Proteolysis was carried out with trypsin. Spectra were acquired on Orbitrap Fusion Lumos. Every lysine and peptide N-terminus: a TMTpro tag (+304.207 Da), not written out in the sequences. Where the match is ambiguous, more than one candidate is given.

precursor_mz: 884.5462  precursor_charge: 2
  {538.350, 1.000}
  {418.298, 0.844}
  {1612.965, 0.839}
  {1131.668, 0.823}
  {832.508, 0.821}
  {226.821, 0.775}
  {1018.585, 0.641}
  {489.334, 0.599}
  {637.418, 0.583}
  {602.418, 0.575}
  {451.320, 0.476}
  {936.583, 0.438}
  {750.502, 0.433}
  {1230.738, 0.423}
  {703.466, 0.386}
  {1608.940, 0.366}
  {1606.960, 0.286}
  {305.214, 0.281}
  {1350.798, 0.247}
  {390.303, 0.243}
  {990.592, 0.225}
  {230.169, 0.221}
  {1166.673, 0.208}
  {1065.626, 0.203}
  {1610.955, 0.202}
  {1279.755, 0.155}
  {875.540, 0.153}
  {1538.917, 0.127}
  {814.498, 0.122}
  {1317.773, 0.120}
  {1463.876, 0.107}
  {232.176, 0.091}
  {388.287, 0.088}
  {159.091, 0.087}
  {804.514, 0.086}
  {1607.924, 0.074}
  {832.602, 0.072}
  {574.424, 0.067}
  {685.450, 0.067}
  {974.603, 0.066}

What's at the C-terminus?
K (lysine).

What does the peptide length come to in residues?
10 amino acid residues.

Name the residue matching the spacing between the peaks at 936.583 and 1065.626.
The separation is 129.043, consistent with glutamate (E) at residue mass 129.043.

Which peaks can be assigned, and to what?
159.091 = imm W, 305.214 = cleaved tag, 390.303 = a_1+, 418.298 = b_1+, 451.320 = y_1+, 489.334 = b_2+, 538.350 = y_2+, 574.424 = a_3+, 602.418 = b_3+, 637.418 = y_3+, 685.450 = b_4-H2O+, 703.466 = b_4+, 750.502 = y_4+, 804.514 = a_5+, 814.498 = b_5-H2O+, 832.508 = b_5+, 875.540 = p-H2O++, 936.583 = y_5+, 990.592 = a_6+, 1018.585 = b_6+, 1065.626 = y_6+, 1131.668 = b_7+, 1166.673 = y_7+, 1230.738 = b_8+, 1279.755 = y_8+, 1317.773 = b_9+, 1350.798 = y_9+

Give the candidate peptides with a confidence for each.
LALTEWLVSK - 99%

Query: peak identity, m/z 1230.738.
m/z 1230.738: b_8+, the first 8 residues (LALTEWLV), charge 1+.

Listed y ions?
y1, y2, y3, y4, y5, y6, y7, y8 and y9.

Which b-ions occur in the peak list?
b1, b2, b3, b4, b5, b6, b7, b8 and b9.